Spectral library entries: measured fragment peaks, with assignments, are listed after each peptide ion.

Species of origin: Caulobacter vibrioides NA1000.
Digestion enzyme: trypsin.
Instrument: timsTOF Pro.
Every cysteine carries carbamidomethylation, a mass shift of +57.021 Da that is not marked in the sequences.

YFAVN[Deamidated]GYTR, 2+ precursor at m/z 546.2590
237.125 3
283.144 53 a2
283.162 3
300.059 3
301.191 3
311.124 4
311.137 15 b2
312.648 3
343.209 2
344.178 2
347.181 3
360.186 4
363.135 2
382.175 32 b3
389.179 3
407.152 4
415.708 3
423.217 3
427.240 2
437.159 3
462.218 2
468.100 2
470.724 2
495.230 3
496.253 37 y4
496.291 3
497.269 5
500.718 3
506.229 4
510.313 3
523.259 2
528.714 2
549.242 2
552.252 3
566.266 4
567.250 2
570.294 2
570.320 3
593.265 5 y5-H2O
594.259 6
606.318 3
611.277 100 y5
621.287 8
644.820 2
687.282 3
694.324 3
697.897 3
710.348 42 y6
711.336 2
720.369 4
721.367 10
746.347 2
764.370 3
778.449 2
781.383 97 y7
784.394 2
791.367 5
799.049 3
851.406 9
861.478 2
883.426 3
928.453 30 y8
979.449 4
1090.537 11
Posterior probability: 99%

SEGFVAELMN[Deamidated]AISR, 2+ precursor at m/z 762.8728
221.127 5
231.111 7
249.123 7
274.103 7 b3
289.188 6
344.197 11
359.239 5
360.224 11
375.234 4 y3
393.178 13 a4
421.172 11 b4
444.209 4
446.272 11 y4
457.204 4
461.272 26
477.234 15
492.245 6 a5
502.233 9 b5-H2O
502.269 4
520.241 9 b5
545.304 5
546.257 4
558.252 4
561.299 13 y5
563.281 4 a6
574.356 14
591.278 11 b6
601.337 4
637.840 6
643.271 7
658.390 4
660.298 6
671.281 6
684.302 4
688.297 16
692.338 14 y6
705.320 13
721.423 8
729.428 6
744.870 4
753.398 4
753.890 6
800.465 11
805.422 12 y7
818.476 100
833.409 4 b8
871.502 6
932.522 20
934.468 14 y8
1005.503 34 y9
1046.564 18
1104.571 12 y10
1113.589 5
1128.538 5
1145.544 14
1161.589 27
1171.604 4
1274.676 16
1274.680 12
1275.681 24
1375.722 7
1488.740 9
1523.798 34
1524.735 4 prec
Posterior probability: 99%

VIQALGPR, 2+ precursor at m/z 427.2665
242.148 1 IQ internal
255.144 5 y2-NH3
267.106 1
295.177 2
312.154 2
312.166 10 y3-NH3
312.182 5
313.219 1 a3
329.192 14 y3
331.142 1
341.218 2 b3
356.675 1
394.176 1
395.177 3
425.253 3 y4-NH3
437.224 1
442.276 20 y4
450.236 1
453.281 2
478.266 1
497.291 2
513.314 45 y5
581.342 1
600.344 2
606.339 2
623.347 18
623.361 3
623.386 1
641.303 1
641.346 1
641.372 100 y6
658.349 1
754.456 12 y7
Posterior probability: 99%

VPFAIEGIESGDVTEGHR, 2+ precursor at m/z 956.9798
198.134 1
312.178 1 y2
316.169 1
317.172 2
369.332 2
415.198 1
415.234 8 b4
429.253 3 PFAI internal
443.262 2
485.276 2
498.241 1 y4
499.252 1
500.323 2 a5
501.335 2
528.311 7 b5
542.302 1
558.293 3 PFAIE internal
559.248 1
572.345 1
578.255 1
591.272 1 y11-H2O++
599.282 2 y5
615.316 1 PFAIEG internal
619.282 1
657.359 14 b6
659.374 1
662.379 1
694.826 1
698.354 2 y6
705.315 1
714.382 2 b7
785.884 3
799.461 1
815.390 1
827.472 5 b8
859.913 1
870.406 5 y8
873.456 1
912.446 2
912.996 2
947.964 5 prec-H2O++
949.997 1
958.995 13
1010.035 1
1068.462 1 y10-H2O
1086.484 16 y10
1086.498 5
1119.618 2
1120.100 1
1121.998 2
1200.572 1
1239.538 1 y12-NH3
1253.146 2
1256.577 3 y12
1256.617 2
1257.604 3
1527.728 1
1571.736 2
1813.876 8 y17
1912.944 100 prec
Posterior probability: 99%